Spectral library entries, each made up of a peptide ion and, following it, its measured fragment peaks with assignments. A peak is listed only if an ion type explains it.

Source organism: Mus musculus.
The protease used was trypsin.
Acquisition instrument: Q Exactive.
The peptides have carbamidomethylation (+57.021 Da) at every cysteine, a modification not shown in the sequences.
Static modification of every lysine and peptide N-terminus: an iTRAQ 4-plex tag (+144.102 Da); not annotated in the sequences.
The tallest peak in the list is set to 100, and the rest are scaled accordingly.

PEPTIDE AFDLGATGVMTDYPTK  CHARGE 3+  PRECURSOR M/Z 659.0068
104.053 Th, 13 Imm-M; 120.081 Th, 10 Imm-F
136.076 Th, 36 Imm-Y; 145.109 Th, 16 cleaved tag
215.084 Th, 4 int(MT-H2O); 216.146 Th, 4 b1
217.081 Th, 6 int(TD); 233.095 Th, 5 int(MT)
245.161 Th, 10 y3++; 291.214 Th, 56 y1
330.112 Th, 7 int(MTD-H2O); 348.122 Th, 6 int(MTD)
363.215 Th, 5 b2; 374.252 Th, 5 y2-H2O
392.263 Th, 33 y2; 471.306 Th, 8 y3-H2O
478.242 Th, 50 b3; 489.315 Th, 100 y3
591.326 Th, 26 b4; 648.348 Th, 49 b5
652.379 Th, 40 y4; 691.389 Th, 6 a6
719.385 Th, 33 b6; 767.410 Th, 10 y5
802.422 Th, 9 b7-H2O; 820.433 Th, 7 b7
859.443 Th, 24 b8-H2O; 868.452 Th, 13 y6
877.454 Th, 40 b8; 948.527 Th, 4 a9
976.522 Th, 13 b9; 981.484 Th, 4 y7-H2O
999.495 Th, 8 y7
Estimated probability: 99%